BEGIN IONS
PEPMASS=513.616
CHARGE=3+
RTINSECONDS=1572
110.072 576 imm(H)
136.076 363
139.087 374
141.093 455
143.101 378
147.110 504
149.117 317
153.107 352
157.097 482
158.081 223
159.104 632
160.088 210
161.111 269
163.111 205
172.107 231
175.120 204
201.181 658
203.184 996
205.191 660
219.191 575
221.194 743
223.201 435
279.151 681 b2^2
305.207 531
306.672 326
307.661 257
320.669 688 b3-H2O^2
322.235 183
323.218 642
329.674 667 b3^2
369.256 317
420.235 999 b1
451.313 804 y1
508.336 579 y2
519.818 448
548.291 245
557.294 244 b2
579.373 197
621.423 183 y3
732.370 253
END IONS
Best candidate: [iTRAQ8plex]-DHTMEIGK[iTRAQ8plex] [99%]
PTMs: an iTRAQ 8-plex tag on the N-terminus and an iTRAQ 8-plex tag on K8
Molecular formula: C52[13C]14H111N17[15N]2O20S
Calculated mass: 1537.8384 Da
Bond coverage: 6 of 7
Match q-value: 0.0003
Neutral mass: 1537.826 Da

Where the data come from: The material is from Sus scrofa domesticus. Weaned piglets were fed a control diet (1.31% lysine), a lysine-deficient diet (0.83%), or a lysine-deficient diet followed by rescue with the control level, to test whether satellite cells and the mTORC1 pathway mediate lysine-driven muscle growth. Longissimus dorsi muscle from day 28 was analysed by 8-plex iTRAQ proteomics, with the three diet groups multiplexed in each run. Conditions of this sample: run type: fraction series; strain: Duroc x Landrace x Large White crossbred; material: longissimus dorsi skeletal muscle; multiplexed diets: control (1.31% lysine), lysine deficiency (0.83% lysine), lysine rescue, pooled reference; fraction: 8. Enzyme used for proteolysis: trypsin. The spectra come from Orbitrap Fusion, and fragmentation was by HCD.